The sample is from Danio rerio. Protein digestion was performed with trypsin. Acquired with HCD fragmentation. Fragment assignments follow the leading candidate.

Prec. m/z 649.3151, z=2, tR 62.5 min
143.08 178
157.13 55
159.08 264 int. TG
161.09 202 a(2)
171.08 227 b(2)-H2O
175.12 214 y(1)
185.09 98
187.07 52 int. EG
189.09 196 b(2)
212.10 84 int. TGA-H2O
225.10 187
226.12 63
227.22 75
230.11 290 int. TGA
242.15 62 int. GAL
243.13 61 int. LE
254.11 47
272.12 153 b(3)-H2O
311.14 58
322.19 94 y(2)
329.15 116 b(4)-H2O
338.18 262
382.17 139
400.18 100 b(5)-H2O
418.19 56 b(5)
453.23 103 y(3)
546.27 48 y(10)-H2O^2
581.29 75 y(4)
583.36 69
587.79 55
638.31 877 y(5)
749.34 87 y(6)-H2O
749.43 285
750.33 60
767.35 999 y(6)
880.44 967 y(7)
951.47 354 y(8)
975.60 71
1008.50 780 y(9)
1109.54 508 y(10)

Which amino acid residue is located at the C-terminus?
R = arginine.

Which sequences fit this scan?
  STTGALEGQMFR (confident, 99%)

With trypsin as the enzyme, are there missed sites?
None.